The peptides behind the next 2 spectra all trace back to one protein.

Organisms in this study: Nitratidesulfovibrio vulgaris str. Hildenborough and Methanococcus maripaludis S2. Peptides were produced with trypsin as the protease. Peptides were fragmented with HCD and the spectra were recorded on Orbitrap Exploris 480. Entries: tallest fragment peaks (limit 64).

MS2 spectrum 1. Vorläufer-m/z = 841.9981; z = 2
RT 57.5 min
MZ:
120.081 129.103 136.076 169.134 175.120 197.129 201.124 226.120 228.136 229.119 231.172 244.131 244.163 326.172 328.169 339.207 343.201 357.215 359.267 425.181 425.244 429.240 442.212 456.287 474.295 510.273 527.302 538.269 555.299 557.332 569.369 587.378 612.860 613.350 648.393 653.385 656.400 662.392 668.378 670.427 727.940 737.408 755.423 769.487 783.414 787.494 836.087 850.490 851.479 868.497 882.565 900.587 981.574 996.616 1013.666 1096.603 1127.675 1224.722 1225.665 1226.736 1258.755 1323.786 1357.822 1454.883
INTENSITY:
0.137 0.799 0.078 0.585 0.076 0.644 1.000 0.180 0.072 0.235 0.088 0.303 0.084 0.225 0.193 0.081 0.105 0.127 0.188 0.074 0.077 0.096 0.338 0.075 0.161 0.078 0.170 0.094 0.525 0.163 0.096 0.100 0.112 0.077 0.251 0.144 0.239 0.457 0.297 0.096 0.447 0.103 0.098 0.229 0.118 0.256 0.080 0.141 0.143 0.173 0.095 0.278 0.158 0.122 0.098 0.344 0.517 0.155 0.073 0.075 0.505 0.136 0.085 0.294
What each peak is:
231.172 → y2+ +VI
359.267 → y3+ +K
474.295 → y4+ +D
587.378 → y5+ +L
787.494 → y7+ +SL
900.587 → y8+ +I
1013.666 → y9+ +I
1258.755 → y11+ +MN
1357.822 → y12+ +V
1454.883 → y13+ +P
727.940 → y13++
229.119 → b2+ +DI
326.172 → b3+ +P
425.244 → b4+ +V
783.414 → b7+ +MNI
1096.603 → b10+ +ISL
456.287 → y4-H2O+
569.369 → y5-H2O+
769.487 → y7-H2O+
882.565 → y8-H2O+
538.269 → b5-H2O+
201.124 → a2+
328.169 → int PVM
343.201 → int DKV
357.215 → int LDK
429.240 → int SLLD
442.212 → int PVMN
555.299 → int PVMNI
Hits:
  DIPVMNIISLLDKVI (firm)

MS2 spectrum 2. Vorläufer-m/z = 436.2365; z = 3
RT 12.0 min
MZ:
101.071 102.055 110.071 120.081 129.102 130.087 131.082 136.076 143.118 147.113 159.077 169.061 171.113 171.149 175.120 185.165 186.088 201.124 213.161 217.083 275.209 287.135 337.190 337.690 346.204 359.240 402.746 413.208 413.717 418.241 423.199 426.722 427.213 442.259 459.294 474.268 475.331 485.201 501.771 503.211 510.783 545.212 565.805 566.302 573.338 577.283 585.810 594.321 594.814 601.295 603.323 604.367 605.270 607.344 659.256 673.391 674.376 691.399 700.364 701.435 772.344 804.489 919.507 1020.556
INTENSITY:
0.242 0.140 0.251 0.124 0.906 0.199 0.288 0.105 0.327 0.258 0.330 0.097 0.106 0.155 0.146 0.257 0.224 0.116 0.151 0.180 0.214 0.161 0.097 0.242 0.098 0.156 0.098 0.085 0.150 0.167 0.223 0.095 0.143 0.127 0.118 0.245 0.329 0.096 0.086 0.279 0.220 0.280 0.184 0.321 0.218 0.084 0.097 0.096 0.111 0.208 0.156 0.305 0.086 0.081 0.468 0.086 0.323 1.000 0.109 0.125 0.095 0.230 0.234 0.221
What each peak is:
147.113 → y1+ +K
275.209 → y2+ +K
604.367 → y5+ +ESL
691.399 → y6+ +S
346.204 → y6++
804.489 → y7+ +I
402.746 → y7++
919.507 → y8+ +D
1020.556 → y9+ +T
510.783 → y9++
603.323 → y11++ +GQ
159.077 → b2+ +TG
287.135 → b3+ +Q
503.211 → b5+ +TD
129.102 → y1-H2O+
130.087 → y1-NH3+
673.391 → y6-H2O+
674.376 → y6-NH3+
337.690 → y6-NH3++
565.805 → y10-H2O++
566.302 → y10-NH3++
594.321 → y11-H2O++
594.814 → y11-NH3++
485.201 → b5-H2O+
131.082 → a2+
186.088 → int GQ
201.124 → int IS
217.083 → int TD
101.071 → Imm-Q
102.055 → Imm-E
Hits:
  TGQTDISESLKK (firm)

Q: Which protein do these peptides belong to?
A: Uncharacterized iron-sulfur protein MMP1067 (MMP1067, Q6LYC4, Methanococcus maripaludis).

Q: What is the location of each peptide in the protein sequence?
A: TGQTDISESLKK (311-322), DIPVMNIISLLDKVI (480-494).

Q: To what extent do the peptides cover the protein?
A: They cover 5% of the protein, 27 of its 494 residues.